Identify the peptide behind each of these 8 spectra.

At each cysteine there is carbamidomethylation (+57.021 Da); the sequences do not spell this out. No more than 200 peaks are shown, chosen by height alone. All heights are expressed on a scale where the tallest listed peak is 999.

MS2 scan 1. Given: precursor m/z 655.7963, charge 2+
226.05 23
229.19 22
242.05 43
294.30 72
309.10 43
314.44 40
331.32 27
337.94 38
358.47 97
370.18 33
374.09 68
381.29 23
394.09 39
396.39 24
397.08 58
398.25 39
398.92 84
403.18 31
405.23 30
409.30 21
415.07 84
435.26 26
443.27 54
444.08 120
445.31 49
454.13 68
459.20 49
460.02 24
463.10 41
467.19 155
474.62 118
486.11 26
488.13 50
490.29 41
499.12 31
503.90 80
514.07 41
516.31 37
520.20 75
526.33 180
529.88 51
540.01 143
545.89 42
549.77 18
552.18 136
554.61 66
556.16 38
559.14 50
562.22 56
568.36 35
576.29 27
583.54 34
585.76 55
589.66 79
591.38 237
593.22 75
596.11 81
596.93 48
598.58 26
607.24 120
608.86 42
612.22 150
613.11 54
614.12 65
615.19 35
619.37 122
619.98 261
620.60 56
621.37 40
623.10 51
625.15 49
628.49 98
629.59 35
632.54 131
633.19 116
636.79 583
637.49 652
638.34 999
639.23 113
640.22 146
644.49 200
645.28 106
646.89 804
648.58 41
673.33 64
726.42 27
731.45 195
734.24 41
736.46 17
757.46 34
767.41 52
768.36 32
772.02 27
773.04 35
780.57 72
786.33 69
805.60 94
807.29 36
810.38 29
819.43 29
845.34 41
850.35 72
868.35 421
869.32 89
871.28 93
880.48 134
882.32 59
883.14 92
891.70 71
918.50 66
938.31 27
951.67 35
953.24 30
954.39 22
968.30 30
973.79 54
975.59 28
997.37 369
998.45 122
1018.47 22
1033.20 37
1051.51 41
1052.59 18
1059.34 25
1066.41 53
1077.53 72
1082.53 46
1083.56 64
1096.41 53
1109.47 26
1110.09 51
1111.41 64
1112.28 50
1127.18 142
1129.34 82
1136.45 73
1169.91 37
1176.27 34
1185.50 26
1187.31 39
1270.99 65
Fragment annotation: y3 = 409.30, a4 = 415.07, b4 = 443.27, a5 = 516.31, b5-H2O = 526.33, y6 = 638.34, y6 M+1 = 639.23, prec-H2O++ = 646.89, b6 = 673.33, y7 = 767.41, y7 M+1 = 768.36, b8 = 845.34, y8-H2O = 850.35, y8 = 868.35, y8 M+1 = 869.32, y9 = 997.37, y9 M+1 = 998.45, y10 = 1096.41, b11 = 1136.45
Likeliest peptide: VDVETEGDGAYR 99%
Calculated monoisotopic mass: 1309.5786 Da | Matched intensity: 30% | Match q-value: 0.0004 | Source protein: FAD-binding PCMH-type domain-containing protein (KP509_31G007000, A0A8T2QVE2) | Measured neutral mass: 1309.578 Da

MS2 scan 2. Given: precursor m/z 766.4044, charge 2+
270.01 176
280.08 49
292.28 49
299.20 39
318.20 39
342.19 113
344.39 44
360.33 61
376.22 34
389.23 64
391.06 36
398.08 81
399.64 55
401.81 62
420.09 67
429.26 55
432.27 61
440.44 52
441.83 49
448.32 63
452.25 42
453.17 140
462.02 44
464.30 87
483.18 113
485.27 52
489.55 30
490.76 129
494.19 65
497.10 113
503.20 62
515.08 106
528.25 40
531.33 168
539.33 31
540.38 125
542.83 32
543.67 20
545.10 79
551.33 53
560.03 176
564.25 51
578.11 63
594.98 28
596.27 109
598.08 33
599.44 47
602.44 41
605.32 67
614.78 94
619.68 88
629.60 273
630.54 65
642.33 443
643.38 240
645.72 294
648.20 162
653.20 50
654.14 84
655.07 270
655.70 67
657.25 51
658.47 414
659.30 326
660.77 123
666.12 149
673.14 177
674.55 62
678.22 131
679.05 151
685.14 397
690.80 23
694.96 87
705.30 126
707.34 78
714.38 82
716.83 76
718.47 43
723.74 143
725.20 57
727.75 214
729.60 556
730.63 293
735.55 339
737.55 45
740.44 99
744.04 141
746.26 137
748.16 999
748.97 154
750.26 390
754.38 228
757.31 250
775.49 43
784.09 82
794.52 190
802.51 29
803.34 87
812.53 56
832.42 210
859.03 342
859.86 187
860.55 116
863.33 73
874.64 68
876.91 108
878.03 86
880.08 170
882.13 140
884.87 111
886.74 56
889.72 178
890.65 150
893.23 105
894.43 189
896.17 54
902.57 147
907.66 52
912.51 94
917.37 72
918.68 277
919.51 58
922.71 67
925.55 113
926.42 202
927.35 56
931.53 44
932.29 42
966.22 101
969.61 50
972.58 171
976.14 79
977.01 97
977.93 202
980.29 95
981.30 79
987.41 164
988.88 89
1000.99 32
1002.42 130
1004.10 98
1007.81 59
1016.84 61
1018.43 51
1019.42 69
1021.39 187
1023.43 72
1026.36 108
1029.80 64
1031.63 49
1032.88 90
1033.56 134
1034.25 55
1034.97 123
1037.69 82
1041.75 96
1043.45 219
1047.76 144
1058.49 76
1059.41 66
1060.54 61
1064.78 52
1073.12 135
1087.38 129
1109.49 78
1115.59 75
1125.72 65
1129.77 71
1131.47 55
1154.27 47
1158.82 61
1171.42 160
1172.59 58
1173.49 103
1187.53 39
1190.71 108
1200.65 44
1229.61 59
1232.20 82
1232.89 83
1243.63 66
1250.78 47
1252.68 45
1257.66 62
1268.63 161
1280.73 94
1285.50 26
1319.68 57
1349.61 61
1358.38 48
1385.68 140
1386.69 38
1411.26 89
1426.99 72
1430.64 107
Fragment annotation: b3 = 342.19, y5 = 531.33, b5 = 560.03, y6 = 602.44, y7-NH3 = 642.33, y7-NH3 M+1 = 643.38, y7 = 659.30, b6 = 673.14, prec-H2O++ = 757.31, y9 = 859.03, y9 M+1 = 859.86, y10 = 972.58, y11 = 1043.45, b12 = 1187.53, y12 = 1190.71, b13-H2O = 1268.63, y13 = 1319.68, b14 = 1385.68, b14 M+1 = 1386.69
Likeliest peptide: VLEM[Oxidation]AIEAGADAVVK 99%
Calculated monoisotopic mass: 1530.7963 Da | Matched intensity: 15% | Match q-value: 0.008 | Source protein: 3,4-dihydroxy-2-butanone kinase (KP509_04G100300, A0A8T2UVN3) | Measured neutral mass: 1530.794 Da

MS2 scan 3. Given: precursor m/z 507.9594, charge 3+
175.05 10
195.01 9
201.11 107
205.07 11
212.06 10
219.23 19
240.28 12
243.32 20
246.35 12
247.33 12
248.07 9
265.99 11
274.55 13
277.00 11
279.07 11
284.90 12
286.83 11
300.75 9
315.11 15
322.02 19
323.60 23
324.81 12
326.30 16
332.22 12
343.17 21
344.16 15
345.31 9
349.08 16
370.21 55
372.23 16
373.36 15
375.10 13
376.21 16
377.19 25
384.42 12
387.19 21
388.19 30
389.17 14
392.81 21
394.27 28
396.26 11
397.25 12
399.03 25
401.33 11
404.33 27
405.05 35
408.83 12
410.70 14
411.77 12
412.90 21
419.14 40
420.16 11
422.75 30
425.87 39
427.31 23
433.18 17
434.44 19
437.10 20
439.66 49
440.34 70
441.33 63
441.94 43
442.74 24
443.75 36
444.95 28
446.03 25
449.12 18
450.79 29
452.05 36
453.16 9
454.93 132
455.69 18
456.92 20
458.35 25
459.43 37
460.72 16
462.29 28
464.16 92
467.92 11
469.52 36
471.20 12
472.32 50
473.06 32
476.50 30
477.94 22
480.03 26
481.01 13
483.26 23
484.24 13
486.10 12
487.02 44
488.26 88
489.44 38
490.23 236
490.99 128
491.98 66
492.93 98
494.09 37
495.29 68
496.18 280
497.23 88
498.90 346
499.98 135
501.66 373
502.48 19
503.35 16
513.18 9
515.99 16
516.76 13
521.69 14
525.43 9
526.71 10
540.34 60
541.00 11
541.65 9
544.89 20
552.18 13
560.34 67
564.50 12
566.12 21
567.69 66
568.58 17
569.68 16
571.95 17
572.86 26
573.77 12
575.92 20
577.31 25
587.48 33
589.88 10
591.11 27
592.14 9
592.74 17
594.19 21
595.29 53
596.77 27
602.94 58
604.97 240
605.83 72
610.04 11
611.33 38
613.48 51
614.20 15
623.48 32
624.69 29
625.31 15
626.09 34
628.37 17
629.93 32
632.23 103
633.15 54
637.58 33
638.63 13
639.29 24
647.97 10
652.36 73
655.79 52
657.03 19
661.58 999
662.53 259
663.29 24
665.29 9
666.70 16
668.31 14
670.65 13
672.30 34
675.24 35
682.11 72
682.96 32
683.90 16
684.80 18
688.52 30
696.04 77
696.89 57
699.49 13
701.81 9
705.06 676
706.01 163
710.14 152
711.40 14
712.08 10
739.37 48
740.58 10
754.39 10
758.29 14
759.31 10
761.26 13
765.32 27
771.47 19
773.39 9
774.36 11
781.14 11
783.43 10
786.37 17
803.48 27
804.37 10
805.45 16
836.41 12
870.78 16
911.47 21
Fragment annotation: b2 = 201.11, y11++ = 604.97, y12++ = 661.58, y13++ = 705.06, y6 = 739.37
Likeliest peptide: ISIEGIGILENHVK 99%
Calculated monoisotopic mass: 1520.8562 Da | Matched intensity: 23% | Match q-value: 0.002 | Source protein: Fumarylacetoacetase-like C-terminal domain-containing protein (KP509_13G016700, A0A8T2TFV7) | Measured neutral mass: 1520.856 Da

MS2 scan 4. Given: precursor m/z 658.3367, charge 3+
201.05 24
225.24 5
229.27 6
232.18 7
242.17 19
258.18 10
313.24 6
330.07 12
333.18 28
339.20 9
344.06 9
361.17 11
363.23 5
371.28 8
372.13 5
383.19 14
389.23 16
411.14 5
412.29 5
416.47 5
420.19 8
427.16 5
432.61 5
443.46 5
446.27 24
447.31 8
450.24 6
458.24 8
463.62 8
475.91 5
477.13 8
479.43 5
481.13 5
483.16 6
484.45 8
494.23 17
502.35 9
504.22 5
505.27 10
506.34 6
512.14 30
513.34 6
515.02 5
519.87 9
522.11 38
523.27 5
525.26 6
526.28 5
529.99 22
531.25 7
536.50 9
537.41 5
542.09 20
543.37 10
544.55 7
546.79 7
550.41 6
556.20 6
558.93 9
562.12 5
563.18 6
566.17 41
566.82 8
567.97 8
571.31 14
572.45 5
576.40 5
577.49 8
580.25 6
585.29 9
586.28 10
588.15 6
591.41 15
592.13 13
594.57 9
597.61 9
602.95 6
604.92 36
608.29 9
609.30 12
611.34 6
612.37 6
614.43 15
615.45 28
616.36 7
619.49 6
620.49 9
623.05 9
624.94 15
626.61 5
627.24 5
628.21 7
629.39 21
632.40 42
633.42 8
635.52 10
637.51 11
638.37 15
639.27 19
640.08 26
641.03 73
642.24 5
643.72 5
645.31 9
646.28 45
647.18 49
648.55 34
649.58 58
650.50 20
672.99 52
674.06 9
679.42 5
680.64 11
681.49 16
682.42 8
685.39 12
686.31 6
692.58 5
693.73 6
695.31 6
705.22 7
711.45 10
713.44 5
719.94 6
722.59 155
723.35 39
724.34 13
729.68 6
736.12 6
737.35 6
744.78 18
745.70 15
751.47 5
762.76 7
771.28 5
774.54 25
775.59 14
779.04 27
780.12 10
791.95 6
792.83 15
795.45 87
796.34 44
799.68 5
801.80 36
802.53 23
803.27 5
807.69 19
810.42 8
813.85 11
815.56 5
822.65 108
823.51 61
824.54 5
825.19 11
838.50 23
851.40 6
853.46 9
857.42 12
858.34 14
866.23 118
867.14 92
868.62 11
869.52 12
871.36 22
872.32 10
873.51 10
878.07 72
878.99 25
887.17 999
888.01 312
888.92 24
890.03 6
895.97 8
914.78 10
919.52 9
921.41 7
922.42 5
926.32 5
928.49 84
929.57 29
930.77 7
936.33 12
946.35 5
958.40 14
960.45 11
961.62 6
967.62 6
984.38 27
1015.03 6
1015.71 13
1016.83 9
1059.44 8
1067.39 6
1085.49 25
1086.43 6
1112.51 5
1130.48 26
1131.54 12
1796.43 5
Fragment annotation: b2 = 201.05, b5-H2O = 512.14, y10++ = 542.09, y11++ = 615.45, b6 = 629.39, y13++ = 722.59, y14++ = 779.04, b15++ = 795.45, y15++ = 822.65, y16-H2O++ = 878.07, y16++ = 887.17
Likeliest peptide: TVESLVDFVNQEAGTHVK 99%
Calculated monoisotopic mass: 1971.9902 Da | Matched intensity: 35% | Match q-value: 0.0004 | Source protein: protein disulfide-isomerase (KP509_12G069100, A0A8T2TLX0) | Measured neutral mass: 1971.988 Da

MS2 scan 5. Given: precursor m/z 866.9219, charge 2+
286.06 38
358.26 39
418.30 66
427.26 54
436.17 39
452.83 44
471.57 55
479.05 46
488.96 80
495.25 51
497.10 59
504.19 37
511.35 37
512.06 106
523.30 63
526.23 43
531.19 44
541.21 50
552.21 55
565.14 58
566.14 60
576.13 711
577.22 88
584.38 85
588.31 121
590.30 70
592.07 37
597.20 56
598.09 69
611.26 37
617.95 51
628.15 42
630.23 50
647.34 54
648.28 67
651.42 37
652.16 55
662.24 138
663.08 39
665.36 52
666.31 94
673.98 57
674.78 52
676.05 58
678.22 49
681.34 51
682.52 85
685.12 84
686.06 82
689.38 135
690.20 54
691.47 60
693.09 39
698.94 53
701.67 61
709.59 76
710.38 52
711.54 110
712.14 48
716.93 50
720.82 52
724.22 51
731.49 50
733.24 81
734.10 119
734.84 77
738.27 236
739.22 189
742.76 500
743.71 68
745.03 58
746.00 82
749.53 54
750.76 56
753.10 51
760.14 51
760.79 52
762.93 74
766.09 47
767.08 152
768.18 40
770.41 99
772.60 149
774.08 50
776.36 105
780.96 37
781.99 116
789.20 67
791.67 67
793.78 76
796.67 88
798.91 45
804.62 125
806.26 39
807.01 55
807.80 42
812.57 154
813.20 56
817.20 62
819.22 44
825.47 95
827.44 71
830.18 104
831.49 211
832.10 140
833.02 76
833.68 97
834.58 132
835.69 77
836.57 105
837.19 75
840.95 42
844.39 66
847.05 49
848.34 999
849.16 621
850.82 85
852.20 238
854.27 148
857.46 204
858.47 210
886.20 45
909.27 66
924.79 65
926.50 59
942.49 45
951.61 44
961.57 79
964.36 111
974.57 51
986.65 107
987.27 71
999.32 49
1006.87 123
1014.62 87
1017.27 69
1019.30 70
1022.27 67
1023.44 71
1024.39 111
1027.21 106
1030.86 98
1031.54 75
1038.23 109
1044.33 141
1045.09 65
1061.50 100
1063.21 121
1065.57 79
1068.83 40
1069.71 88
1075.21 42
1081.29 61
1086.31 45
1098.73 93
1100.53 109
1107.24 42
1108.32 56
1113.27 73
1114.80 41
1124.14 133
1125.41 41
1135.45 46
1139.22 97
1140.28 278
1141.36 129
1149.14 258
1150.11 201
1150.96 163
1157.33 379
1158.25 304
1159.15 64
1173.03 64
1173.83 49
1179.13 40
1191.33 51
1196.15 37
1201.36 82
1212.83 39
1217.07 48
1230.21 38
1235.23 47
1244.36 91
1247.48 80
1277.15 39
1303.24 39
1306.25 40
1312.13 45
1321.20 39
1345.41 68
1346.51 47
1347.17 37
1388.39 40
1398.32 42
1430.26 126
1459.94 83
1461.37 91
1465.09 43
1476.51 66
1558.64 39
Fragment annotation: y5 = 479.05, y10++ = 512.06, y6 = 576.13, y6 M+1 = 577.22, b5-NH3 = 592.07, b6-NH3 = 693.09, b7 = 767.08, b7 M+1 = 768.18, y8 = 852.20, b9-NH3 = 1027.21, b9 = 1044.33, b10-NH3 = 1140.28, b10-NH3 M+1 = 1141.36, b10 = 1157.33, b10 M+1 = 1158.25
Likeliest peptide: GLQFYTGNYLPGM[Oxidation]AGK 90%
Calculated monoisotopic mass: 1731.8290 Da | Matched intensity: 15% | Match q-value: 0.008 | Source protein: Aldose 1-epimerase (KP509_35G044900, A0A8T2QEY3) | Measured neutral mass: 1731.829 Da

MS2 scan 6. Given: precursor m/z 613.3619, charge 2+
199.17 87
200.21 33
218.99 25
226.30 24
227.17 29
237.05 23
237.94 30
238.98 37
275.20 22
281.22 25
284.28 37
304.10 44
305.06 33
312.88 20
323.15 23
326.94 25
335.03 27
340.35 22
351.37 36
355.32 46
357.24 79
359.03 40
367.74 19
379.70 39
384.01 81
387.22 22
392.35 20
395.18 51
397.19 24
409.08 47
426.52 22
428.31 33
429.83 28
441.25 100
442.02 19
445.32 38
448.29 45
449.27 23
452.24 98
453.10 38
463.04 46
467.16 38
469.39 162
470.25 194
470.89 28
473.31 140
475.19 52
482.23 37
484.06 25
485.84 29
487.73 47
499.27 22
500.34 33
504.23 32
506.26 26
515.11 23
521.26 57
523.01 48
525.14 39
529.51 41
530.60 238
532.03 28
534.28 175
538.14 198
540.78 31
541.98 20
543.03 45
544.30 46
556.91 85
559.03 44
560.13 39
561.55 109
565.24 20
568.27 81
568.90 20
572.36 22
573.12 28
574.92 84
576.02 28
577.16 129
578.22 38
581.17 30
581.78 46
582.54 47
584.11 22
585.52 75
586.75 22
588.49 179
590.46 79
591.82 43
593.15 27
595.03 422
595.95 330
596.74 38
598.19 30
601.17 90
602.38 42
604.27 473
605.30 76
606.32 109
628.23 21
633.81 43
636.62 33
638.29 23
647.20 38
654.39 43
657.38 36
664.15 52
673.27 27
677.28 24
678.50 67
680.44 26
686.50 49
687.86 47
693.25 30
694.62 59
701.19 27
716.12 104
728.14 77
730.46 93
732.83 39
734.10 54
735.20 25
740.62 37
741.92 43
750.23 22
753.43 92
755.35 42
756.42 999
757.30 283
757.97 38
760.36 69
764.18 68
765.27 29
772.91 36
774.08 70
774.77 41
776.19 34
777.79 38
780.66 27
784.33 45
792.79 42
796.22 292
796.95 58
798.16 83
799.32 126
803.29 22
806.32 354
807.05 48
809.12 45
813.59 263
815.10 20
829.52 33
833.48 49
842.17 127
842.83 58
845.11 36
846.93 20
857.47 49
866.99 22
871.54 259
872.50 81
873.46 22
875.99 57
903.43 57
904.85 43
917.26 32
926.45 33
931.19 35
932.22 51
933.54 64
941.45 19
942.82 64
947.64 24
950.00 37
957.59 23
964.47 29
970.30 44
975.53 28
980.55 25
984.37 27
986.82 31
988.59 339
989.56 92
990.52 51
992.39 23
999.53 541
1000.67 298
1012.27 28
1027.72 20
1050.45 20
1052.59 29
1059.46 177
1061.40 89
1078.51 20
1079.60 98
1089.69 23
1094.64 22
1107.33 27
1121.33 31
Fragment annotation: a2 = 199.17, b2 = 227.17, b3 = 284.28, b4 = 355.32, b5-H2O = 452.24, b5-H2O M+1 = 453.10, b5 = 470.25, y4 = 473.31, y11++ = 556.91, y5 = 572.36, prec-H2O++ = 604.27, b7 = 654.39, b8 = 753.43, y7 = 756.42, y7 M+1 = 757.30, y8 = 871.54, y8 M+1 = 872.50, y10 = 999.53, y10 M+1 = 1000.67, b11 = 1079.60, y11-H2O = 1094.64
Likeliest peptide: LLGADPSVVNIK 99%
Calculated monoisotopic mass: 1224.7078 Da | Matched intensity: 28% | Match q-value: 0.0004 | Source protein: 2-C-methyl-D-erythritol 2,4-cyclodiphosphate synthase (KP509_09G095200, A0A8T2UAK2) | Measured neutral mass: 1224.709 Da

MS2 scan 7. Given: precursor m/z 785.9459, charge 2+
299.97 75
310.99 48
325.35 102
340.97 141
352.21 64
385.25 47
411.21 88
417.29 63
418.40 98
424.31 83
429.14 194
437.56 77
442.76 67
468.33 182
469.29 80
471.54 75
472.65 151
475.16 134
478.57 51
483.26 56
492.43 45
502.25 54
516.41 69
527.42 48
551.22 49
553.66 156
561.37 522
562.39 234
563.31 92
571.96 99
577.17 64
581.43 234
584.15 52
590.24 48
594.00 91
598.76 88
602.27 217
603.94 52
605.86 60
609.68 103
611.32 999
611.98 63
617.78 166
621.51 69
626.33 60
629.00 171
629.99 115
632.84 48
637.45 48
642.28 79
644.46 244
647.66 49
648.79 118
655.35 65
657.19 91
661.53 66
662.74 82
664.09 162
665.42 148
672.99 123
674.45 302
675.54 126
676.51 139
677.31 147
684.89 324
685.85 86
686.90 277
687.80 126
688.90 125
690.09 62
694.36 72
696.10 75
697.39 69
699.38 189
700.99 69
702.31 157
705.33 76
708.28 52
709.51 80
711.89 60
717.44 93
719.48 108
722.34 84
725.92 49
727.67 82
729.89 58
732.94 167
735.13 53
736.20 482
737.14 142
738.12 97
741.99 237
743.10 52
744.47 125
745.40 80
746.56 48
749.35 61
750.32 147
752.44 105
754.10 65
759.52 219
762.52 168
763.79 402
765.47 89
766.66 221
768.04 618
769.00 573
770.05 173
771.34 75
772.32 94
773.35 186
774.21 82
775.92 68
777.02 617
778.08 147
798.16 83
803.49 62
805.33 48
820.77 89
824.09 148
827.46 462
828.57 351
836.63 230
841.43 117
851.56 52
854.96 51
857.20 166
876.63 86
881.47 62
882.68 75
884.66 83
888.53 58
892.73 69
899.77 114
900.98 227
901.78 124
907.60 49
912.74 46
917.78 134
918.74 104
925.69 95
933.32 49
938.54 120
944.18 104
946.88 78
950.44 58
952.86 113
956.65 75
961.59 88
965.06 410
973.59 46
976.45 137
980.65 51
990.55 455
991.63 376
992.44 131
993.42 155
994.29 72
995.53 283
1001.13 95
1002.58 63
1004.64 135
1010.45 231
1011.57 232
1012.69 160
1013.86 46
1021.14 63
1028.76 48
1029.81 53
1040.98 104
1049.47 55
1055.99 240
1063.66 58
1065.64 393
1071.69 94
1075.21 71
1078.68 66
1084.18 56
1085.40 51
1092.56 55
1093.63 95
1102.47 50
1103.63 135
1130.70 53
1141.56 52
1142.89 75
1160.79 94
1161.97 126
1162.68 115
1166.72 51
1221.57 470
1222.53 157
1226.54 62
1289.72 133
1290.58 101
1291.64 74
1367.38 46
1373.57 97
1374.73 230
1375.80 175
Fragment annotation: b4 = 411.21, y4 = 417.29, b5 = 468.33, y5 = 516.41, b6 = 581.43, b7 = 744.47, prec-H2O++ = 777.02, y8 = 827.46, b8 = 841.43, y9-NH3 = 973.59, y9 = 990.55, y10 = 1103.63, y11 = 1160.79, y12 = 1289.72, y12 M+1 = 1290.58
Likeliest peptide: APIEGIYPLTVNVGK 90%
Calculated monoisotopic mass: 1569.8766 Da | Matched intensity: 11% | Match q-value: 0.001 | Source protein: GDSL esterase/lipase (KP509_17G077800, A0A8T2SZS7) | Measured neutral mass: 1569.877 Da

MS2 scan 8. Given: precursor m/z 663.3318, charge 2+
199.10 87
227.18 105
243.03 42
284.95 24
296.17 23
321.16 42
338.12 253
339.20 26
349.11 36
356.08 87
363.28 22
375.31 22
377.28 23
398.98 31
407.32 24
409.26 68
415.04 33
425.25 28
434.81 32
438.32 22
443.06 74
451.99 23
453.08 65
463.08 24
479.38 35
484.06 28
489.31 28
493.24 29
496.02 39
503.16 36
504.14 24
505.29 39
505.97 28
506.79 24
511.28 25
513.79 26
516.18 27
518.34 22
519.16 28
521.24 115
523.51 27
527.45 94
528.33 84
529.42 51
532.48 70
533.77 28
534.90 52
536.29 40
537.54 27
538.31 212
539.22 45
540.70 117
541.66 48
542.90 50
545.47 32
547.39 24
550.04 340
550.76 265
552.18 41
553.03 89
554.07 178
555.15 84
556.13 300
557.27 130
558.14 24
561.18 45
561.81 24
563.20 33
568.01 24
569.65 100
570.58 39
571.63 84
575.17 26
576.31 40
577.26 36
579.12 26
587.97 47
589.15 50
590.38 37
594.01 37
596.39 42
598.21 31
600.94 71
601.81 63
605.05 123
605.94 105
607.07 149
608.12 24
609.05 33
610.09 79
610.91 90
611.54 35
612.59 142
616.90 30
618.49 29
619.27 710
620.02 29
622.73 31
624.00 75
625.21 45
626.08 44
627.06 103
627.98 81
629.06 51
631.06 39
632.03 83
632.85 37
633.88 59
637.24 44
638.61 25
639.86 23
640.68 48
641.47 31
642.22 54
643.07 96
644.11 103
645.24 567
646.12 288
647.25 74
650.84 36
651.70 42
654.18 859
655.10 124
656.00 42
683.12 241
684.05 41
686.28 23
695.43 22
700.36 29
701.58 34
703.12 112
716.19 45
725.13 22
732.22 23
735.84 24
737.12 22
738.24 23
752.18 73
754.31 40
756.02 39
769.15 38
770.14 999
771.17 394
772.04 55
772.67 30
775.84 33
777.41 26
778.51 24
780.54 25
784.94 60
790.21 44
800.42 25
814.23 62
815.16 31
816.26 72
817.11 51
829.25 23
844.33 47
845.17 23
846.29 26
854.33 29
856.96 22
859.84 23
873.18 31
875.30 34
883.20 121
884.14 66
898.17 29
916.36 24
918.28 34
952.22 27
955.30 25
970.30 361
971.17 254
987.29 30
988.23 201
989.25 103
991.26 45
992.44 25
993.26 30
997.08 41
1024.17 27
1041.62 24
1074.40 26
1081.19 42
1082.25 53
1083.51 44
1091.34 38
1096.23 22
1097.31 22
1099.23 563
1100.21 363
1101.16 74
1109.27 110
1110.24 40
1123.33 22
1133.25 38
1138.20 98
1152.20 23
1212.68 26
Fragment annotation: a2 = 199.10, b3-H2O or y2 = 338.12, b3 = 356.08, a4 = 415.04, b4 = 443.06, y3 = 453.08, y9++ = 550.04, y4 = 554.07, y4 M+1 = 555.15, b5 = 556.13, b5 M+1 = 557.27, b6 = 643.07, prec-H2O++ = 654.18, y5 = 683.12, y5 M+1 = 684.05, y6-H2O = 752.18, y6 = 770.14, y6 M+1 = 771.17, y7 = 883.20, y7 M+1 = 884.14, y8-H2O = 952.22, y8 = 970.30, y8 M+1 = 971.17, b9 = 988.23, b9 M+1 = 989.25, y9 = 1099.23, y9 M+1 = 1100.21
Likeliest peptide: LLESLSETDYR 99%
Calculated monoisotopic mass: 1324.6511 Da | Matched intensity: 40% | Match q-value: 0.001 | Measured neutral mass: 1324.649 Da

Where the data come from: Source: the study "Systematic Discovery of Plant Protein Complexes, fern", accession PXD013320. The biological source of the sample is Ceratopteris richardii. Digestion protease: trypsin. Instrument for these spectra: Orbitrap Fusion. Fragment masses are of low resolution, good to about 0.5 m/z.